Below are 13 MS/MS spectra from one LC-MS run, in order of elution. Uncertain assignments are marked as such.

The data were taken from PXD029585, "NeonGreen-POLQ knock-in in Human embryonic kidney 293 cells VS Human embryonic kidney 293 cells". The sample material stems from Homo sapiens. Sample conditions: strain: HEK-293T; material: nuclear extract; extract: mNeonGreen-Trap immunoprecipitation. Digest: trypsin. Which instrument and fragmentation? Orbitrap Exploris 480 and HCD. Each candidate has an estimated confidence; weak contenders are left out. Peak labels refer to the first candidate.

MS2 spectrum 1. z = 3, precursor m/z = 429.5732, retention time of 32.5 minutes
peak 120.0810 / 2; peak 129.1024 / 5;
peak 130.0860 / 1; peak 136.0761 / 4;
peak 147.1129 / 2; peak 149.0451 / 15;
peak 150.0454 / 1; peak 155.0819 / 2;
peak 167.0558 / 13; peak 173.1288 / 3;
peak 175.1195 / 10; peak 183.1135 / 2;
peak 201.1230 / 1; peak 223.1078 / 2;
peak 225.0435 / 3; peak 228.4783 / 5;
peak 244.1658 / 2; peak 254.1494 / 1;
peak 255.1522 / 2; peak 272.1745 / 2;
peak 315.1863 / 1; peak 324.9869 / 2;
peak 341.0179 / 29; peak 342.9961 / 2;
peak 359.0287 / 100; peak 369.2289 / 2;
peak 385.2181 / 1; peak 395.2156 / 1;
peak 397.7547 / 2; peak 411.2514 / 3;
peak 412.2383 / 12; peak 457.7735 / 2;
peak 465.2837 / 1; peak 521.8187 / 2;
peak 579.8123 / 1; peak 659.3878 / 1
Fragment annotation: no assignments
Candidates: none found

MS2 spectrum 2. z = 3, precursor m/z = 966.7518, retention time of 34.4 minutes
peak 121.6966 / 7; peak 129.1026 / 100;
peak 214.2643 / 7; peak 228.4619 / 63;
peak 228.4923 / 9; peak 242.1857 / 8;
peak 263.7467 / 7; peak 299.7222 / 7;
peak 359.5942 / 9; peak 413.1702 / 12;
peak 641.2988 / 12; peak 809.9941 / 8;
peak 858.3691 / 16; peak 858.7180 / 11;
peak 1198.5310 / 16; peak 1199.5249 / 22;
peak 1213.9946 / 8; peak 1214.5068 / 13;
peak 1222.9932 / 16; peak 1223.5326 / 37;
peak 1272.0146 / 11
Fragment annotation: no assignments
Candidates: not identified

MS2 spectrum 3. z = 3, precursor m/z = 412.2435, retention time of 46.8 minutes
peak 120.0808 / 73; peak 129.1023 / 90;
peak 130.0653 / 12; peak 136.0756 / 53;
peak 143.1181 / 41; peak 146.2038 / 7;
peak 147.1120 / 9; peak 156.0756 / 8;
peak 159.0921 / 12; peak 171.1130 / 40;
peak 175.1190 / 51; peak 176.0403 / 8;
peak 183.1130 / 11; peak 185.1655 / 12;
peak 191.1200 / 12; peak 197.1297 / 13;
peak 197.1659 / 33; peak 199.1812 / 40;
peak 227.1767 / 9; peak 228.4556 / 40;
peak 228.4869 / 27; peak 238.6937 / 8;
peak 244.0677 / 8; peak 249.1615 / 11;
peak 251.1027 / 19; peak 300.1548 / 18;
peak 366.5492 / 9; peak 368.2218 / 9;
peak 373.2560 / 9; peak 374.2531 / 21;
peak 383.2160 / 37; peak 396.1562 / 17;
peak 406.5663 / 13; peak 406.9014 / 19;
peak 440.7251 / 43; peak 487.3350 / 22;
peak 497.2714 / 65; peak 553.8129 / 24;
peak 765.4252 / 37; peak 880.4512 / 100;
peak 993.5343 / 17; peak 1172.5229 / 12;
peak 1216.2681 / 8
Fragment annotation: 147.1120: y1 +K | 880.4512: y7 | 440.7251: y7^2+ | 993.5343: y8 +L | 497.2714: y8^2+ | 553.8129: y9^2+ +I | 129.1023: y1-H2O | 406.5663: precursor-NH3^3+ | 136.0756: immonium Y | 406.9014: precursor-NH3^3+ isotope
Candidates:
1. KILRPSEYTK | 45%
2. something else | 55%

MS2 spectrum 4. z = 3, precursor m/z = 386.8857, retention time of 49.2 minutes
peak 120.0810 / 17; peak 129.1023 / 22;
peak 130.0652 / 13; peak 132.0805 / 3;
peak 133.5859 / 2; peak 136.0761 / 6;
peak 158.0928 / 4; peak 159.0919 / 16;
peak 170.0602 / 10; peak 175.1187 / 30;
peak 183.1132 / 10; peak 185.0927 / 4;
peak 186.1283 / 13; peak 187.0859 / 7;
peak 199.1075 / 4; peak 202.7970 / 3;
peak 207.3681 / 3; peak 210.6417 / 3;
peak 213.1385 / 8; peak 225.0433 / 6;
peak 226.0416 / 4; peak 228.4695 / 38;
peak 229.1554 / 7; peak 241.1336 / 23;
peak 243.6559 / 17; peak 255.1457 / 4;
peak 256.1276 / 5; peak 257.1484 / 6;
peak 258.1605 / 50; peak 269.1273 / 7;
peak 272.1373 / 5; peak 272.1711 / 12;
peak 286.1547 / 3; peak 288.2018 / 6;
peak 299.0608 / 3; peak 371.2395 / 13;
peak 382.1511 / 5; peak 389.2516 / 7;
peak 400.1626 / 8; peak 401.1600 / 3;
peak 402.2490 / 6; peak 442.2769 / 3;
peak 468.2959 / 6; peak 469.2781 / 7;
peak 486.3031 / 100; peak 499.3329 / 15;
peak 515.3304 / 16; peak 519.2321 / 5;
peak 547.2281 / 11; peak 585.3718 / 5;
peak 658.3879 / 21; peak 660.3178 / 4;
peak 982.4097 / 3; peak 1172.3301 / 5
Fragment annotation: 175.1187: y1 +R | 272.1711: y2 +P | 371.2395: y3 +V | 499.3329: y4 +K | 400.1626: b3 +HFD | 547.2281: b4 +F | 660.3178: b5 +L | 158.0928: y1-NH3 | 255.1457: y2-NH3 | 382.1511: b3-H2O | 519.2321: a4 | 120.0810: immonium F
Candidates:
1. HFDFLKVPR | 95%

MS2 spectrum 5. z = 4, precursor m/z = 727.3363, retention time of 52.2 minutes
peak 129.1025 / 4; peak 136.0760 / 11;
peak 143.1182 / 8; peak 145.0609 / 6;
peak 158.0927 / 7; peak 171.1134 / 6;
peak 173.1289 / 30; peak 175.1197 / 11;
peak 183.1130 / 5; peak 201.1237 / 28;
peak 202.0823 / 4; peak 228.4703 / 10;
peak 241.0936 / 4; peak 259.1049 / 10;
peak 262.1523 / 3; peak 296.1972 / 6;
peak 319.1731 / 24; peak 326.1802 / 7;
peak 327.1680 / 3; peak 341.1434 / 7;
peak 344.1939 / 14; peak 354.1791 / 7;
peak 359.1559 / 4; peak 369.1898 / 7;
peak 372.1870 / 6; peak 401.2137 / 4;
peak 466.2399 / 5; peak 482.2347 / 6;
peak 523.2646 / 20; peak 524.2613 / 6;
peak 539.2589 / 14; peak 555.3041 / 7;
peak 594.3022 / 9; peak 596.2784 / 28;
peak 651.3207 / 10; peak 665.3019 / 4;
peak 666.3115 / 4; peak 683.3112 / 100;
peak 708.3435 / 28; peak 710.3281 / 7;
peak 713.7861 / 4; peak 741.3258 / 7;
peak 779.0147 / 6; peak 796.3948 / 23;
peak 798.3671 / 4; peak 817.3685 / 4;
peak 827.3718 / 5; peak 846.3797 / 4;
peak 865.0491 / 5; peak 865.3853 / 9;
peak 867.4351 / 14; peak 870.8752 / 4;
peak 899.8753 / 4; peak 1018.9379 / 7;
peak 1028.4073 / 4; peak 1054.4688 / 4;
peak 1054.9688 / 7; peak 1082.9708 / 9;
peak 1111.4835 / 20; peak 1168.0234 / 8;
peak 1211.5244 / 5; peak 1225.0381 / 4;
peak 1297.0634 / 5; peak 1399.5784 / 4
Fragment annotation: no assignments
Candidates: no peptide assigned

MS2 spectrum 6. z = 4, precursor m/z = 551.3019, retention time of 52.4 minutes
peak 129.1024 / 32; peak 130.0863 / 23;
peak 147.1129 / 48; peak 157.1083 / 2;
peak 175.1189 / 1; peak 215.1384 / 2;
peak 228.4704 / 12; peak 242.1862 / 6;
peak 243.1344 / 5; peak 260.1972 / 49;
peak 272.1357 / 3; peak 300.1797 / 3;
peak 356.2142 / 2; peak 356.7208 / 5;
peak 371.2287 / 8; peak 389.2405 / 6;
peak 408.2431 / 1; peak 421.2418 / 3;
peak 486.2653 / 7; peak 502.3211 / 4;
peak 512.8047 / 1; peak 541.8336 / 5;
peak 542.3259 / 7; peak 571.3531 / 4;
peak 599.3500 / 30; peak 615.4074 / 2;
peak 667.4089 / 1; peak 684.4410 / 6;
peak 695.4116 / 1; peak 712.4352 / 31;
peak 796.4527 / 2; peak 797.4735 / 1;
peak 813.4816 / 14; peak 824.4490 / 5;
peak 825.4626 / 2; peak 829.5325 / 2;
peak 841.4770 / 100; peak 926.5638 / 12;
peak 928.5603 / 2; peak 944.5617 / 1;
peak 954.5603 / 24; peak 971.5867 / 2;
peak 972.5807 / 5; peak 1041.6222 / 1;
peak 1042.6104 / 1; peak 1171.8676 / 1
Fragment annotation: no assignments
Candidates: no reliable match

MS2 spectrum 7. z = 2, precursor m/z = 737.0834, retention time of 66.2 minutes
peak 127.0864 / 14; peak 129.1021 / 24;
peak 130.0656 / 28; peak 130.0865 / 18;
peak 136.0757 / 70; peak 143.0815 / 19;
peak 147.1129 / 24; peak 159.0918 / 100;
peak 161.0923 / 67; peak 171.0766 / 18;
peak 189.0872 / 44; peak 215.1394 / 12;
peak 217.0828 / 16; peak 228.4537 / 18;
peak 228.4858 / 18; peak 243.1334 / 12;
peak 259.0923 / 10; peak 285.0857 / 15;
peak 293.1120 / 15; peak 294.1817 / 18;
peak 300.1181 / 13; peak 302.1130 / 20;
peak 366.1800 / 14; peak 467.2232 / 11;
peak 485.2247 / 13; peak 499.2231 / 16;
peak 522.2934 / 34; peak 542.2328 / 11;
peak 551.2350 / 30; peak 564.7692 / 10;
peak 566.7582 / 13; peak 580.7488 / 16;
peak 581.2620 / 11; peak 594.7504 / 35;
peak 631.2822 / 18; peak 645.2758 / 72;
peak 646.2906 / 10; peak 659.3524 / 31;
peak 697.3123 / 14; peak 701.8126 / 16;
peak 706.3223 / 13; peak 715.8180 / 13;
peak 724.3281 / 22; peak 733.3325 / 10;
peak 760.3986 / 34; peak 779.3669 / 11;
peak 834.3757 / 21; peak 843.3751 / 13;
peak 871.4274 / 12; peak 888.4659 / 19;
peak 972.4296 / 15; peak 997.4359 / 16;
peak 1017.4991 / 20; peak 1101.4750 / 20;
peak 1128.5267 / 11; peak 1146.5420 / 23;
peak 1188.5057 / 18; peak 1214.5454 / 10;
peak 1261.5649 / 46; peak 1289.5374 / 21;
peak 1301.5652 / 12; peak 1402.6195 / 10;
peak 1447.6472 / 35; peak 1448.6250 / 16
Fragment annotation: no assignments
Candidates: unassigned

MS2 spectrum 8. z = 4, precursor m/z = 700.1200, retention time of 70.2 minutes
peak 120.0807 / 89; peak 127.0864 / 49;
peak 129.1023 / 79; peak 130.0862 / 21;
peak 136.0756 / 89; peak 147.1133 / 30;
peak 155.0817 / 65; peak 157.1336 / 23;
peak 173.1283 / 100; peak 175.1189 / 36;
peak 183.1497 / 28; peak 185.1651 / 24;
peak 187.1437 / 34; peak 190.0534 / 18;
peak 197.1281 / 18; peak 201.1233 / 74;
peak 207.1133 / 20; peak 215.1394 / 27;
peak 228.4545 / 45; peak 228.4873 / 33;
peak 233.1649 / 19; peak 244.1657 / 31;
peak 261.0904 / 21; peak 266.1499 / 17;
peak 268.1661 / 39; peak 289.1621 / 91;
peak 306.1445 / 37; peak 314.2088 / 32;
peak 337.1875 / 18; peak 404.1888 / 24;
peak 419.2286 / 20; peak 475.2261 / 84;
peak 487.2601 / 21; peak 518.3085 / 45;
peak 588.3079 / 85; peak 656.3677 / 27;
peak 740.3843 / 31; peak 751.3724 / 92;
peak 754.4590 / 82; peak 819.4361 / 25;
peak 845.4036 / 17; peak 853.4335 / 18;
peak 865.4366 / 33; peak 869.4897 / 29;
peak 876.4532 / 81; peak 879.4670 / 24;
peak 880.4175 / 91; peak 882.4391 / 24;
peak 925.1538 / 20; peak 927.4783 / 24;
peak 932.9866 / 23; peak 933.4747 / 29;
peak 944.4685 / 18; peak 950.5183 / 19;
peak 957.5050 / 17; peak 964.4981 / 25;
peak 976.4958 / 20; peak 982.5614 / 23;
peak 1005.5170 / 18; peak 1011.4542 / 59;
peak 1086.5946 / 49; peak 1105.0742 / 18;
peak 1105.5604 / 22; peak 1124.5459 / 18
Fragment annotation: no assignments
Candidates: unknown

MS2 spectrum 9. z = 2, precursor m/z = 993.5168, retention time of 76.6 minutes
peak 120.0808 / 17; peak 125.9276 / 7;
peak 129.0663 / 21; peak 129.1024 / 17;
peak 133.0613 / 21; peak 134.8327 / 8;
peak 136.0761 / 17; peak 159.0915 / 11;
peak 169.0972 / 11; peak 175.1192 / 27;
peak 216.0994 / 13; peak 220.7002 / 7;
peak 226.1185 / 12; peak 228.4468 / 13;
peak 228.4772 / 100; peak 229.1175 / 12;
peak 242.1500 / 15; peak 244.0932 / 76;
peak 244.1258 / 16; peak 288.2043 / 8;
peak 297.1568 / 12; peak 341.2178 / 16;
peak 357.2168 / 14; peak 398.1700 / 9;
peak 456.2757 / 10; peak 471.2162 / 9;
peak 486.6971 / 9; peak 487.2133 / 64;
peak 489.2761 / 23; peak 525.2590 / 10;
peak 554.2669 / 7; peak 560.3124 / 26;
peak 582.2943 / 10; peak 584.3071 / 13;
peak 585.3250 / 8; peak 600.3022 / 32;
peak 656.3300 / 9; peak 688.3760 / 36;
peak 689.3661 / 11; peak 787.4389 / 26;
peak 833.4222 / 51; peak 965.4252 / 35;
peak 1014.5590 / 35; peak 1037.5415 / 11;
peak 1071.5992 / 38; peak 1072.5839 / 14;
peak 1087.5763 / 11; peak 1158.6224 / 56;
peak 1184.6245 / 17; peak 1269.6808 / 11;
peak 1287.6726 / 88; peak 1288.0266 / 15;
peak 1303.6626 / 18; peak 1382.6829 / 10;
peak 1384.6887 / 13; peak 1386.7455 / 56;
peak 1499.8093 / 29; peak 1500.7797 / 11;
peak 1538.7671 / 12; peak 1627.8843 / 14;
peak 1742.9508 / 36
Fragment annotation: no assignments
Candidates: unassigned

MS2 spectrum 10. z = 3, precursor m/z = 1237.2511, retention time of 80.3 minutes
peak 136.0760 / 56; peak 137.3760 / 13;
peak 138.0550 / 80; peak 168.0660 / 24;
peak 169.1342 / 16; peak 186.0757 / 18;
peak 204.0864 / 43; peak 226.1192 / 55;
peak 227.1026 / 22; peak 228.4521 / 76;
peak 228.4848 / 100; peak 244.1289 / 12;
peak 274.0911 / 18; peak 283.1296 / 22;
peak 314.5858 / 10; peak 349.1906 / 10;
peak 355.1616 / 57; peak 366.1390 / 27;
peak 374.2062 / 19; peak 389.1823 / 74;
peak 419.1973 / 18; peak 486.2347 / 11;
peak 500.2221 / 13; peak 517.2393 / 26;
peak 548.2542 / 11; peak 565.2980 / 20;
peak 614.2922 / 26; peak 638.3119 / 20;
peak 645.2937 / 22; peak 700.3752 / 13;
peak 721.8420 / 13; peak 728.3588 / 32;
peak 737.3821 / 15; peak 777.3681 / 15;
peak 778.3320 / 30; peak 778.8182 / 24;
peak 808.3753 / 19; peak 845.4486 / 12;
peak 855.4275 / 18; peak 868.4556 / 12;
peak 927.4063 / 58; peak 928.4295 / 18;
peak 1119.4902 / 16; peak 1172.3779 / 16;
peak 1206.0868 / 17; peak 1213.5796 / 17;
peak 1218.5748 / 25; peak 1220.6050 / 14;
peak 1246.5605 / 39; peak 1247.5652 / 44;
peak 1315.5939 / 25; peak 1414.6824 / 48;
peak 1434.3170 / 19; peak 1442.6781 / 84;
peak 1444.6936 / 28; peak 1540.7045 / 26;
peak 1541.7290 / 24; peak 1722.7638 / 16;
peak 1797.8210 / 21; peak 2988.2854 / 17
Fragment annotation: no assignments
Candidates: unidentified

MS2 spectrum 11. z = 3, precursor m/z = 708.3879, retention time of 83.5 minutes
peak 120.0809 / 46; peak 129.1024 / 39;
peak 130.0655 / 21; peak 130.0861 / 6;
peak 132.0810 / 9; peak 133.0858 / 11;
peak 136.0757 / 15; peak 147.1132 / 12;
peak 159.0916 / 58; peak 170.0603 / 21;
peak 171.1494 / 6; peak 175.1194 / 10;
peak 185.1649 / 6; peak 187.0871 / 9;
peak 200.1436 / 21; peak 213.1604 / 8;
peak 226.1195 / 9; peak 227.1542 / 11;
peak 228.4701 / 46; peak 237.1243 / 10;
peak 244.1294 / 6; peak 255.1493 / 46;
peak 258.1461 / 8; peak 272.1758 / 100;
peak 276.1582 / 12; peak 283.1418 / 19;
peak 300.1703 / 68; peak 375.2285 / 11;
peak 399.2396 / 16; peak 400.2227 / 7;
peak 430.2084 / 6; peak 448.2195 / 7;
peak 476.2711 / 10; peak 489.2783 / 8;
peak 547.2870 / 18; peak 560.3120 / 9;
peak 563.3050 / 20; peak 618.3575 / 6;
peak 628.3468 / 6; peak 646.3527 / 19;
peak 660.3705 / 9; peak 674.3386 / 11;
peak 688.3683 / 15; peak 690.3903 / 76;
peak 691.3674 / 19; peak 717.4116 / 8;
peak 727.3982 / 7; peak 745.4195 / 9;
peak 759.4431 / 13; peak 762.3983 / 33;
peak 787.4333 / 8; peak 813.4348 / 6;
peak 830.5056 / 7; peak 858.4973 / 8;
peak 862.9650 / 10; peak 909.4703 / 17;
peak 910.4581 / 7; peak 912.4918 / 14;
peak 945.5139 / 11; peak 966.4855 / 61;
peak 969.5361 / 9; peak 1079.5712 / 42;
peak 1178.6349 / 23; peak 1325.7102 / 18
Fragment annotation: no assignments
Candidates: not identified

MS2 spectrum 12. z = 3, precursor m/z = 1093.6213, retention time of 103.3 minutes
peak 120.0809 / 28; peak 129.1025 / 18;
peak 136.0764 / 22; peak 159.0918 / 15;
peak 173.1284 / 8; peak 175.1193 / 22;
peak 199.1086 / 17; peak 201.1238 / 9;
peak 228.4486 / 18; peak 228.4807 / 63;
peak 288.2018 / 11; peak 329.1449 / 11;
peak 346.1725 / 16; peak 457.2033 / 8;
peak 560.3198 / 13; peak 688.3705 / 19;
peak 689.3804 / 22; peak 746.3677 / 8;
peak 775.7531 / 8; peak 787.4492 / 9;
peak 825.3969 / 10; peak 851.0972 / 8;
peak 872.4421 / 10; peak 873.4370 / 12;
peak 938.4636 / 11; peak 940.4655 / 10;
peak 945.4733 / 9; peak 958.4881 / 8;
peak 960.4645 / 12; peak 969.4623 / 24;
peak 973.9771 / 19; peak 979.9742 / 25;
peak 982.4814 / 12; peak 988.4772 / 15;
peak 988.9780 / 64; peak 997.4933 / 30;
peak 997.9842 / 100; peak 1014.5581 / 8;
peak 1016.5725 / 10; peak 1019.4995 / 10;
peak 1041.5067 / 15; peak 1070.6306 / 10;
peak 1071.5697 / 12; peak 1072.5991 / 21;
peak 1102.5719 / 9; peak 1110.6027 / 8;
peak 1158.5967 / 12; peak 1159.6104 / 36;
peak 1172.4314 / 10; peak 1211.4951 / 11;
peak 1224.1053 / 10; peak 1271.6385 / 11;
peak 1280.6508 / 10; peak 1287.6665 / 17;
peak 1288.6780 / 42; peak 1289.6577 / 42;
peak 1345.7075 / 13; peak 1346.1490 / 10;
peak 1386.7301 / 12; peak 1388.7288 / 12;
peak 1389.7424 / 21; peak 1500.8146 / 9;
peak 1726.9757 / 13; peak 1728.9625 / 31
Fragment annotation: no assignments
Candidates: unknown

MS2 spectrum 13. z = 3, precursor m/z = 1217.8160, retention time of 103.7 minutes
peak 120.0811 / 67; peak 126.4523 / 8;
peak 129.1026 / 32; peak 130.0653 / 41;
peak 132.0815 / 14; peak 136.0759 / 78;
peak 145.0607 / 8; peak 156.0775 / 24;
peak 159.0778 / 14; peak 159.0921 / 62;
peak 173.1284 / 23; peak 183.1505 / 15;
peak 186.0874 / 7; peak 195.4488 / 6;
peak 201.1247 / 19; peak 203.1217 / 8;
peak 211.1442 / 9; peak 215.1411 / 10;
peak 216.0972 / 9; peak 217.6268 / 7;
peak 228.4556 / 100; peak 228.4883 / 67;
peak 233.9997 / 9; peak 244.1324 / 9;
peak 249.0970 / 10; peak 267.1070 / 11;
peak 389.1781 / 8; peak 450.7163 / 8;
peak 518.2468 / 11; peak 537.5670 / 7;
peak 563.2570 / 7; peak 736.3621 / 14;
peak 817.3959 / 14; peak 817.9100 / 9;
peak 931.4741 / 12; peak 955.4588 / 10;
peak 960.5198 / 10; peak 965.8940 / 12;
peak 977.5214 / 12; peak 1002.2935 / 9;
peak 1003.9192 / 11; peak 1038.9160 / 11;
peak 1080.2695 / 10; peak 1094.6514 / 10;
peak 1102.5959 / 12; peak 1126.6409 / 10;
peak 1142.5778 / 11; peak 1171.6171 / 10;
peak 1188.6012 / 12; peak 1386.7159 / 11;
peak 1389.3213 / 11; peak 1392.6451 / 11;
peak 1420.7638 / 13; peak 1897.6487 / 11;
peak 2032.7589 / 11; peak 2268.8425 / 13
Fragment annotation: no assignments
Candidates: unassigned